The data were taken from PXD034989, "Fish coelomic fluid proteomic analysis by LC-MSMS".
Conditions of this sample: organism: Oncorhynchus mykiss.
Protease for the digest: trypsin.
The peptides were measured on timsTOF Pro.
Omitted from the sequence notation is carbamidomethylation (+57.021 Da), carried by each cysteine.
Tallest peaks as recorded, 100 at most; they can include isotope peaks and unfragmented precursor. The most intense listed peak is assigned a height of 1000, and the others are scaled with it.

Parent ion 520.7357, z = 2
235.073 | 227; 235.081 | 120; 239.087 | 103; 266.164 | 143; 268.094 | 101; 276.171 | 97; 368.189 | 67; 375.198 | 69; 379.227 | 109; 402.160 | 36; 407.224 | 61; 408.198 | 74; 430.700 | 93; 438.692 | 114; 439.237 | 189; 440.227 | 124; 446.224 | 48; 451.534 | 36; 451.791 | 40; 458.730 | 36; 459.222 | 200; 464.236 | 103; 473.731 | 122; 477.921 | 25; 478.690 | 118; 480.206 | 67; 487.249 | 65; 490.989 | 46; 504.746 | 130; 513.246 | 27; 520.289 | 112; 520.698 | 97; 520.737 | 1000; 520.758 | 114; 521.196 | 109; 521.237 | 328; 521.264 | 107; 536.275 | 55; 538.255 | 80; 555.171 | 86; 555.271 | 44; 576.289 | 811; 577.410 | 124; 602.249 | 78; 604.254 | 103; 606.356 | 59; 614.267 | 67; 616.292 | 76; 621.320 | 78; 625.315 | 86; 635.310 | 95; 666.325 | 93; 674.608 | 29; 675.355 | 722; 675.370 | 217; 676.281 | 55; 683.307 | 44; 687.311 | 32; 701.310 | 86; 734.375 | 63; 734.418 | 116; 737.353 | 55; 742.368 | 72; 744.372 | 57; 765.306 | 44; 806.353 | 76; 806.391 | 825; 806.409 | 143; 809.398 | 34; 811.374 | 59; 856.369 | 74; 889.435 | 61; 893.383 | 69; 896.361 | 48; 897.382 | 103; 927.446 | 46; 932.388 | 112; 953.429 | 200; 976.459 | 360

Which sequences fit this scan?
SM[+15.9949]MVHYTR (firm, 99%)

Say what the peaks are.
235.07: b(2); 276.17: y(2); 439.24: y(3); 520.74: parent²⁺; 521.24: parent²⁺ iso1; 576.29: y(4); 602.25: b(5); 675.36: y(5); 701.31: b(6)-CH4SO; 765.31: b(6); 806.39: y(6); 889.44: y(7)-CH4SO; 953.43: y(7)

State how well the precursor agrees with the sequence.
The error is -1.0 ppm, given a calculated m/z of 520.7362.